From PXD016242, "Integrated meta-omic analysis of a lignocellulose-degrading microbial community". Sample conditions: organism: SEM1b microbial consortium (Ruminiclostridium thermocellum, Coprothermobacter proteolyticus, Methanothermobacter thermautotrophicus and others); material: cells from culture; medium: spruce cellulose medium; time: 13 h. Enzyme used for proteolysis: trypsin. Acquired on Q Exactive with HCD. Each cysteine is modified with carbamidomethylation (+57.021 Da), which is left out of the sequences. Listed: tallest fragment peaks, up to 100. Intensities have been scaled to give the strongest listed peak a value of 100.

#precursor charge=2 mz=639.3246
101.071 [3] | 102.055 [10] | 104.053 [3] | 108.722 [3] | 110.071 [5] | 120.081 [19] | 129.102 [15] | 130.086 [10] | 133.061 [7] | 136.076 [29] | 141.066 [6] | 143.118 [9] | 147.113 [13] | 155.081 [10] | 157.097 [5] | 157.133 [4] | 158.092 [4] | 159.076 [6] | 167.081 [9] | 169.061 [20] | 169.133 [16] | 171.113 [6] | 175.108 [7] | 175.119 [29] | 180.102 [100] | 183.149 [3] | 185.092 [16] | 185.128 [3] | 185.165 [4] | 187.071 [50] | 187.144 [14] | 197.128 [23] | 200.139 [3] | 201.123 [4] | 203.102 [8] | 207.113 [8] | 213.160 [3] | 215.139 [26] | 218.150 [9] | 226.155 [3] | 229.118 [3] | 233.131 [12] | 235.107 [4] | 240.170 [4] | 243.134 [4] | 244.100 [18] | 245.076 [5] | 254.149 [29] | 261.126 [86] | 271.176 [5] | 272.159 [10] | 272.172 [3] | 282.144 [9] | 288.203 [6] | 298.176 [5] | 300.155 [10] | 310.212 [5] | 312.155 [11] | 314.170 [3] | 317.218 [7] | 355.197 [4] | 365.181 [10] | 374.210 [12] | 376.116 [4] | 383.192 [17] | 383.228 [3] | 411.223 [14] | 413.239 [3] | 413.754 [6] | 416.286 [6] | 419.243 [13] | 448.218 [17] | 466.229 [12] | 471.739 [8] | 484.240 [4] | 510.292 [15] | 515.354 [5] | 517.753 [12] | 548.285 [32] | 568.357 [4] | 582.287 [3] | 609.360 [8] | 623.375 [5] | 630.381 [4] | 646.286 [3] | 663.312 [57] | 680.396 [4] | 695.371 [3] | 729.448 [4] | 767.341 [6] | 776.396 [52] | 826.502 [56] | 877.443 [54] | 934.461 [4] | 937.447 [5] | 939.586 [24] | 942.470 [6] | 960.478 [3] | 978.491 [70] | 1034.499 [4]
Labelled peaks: 102.055 is a1; 104.053 is imm. M; 158.092 is y1-NH3; 159.076 is a2; 169.061 is b2-H2O; 175.119 is y1; 187.071 is b2; 271.176 is y2-NH3; 272.159 is a3; 282.144 is b3-H2O; 288.203 is y2; 300.155 is b3; 376.116 is internal DEM; 383.192 is b4-H2O; 419.243 is y3; 484.240 is b5-H2O; 548.285 is y4; 646.286 is y5-NH3; 663.312 is y5; 776.396 is y6; 877.443 is y7; 960.478 is y8-H2O; 978.491 is y8
Call: EGITTIDEMLR (0.99)
Monoisotopic mass: 1276.6333 Da
Precursor error: +1.1 ppm
Intensity explained: 35%
Backbone bonds with an ion: 9 of 10
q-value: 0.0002
From protein: Type II secretion system protein E (Cthe_1107, A3DEG0)
Location: 771-781
Protein's organism: Acetivibrio thermocellus
Order taken from the database: E1-G2